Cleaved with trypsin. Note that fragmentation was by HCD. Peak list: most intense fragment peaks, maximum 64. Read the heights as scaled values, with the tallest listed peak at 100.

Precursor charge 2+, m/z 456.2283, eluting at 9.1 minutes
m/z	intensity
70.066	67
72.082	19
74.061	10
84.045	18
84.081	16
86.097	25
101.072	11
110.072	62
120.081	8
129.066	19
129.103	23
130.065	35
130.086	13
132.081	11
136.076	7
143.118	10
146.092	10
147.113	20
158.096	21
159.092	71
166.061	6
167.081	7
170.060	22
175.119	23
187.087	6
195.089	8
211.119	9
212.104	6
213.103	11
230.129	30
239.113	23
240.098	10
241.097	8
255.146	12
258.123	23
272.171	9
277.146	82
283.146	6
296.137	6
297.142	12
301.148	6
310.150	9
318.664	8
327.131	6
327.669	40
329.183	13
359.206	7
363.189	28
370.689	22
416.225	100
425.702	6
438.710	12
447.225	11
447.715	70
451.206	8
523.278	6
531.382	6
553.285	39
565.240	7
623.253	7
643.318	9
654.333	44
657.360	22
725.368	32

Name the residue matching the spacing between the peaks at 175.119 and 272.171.
The gap equals 97.052 and corresponds to proline (P), which has a residue mass of 97.053.

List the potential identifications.
1) WATHGSPR	99%

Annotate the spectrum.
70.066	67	imm. P
72.082	19	?
74.061	10	imm. T
84.045	18	?
84.081	16	?
86.097	25	?
101.072	11	?
110.072	62	imm. H
120.081	8	?
129.066	19	?
129.103	23	?
130.065	35	?
130.086	13	?
132.081	11	?
136.076	7	?
143.118	10	?
146.092	10	?
147.113	20	?
158.096	21	?
159.092	71	imm. W
166.061	6	?
167.081	7	?
170.060	22	?
175.119	23	y1
187.087	6	?
195.089	8	internal HG
211.119	9	internal TH-CO
212.104	6	?
213.103	11	?
230.129	30	a2
239.113	23	internal TH
240.098	10	?
241.097	8	?
255.146	12	y2-NH3
258.123	23	b2
272.171	9	y2
277.146	82	y5++
283.146	6	?
296.137	6	internal THG
297.142	12	?
301.148	6	?
310.150	9	internal ATH
318.664	8	y6-H2O++
327.131	6	?
327.669	40	y6++
329.183	13	?
359.206	7	y3
363.189	28	y7++
370.689	22	?
416.225	100	y4
425.702	6	?
438.710	12	?
447.225	11	precursor-H2O++
447.715	70	precursor-NH3++
451.206	8	?
523.278	6	?
531.382	6	?
553.285	39	y5
565.240	7	?
623.253	7	?
643.318	9	?
654.333	44	y6
657.360	22	?
725.368	32	y7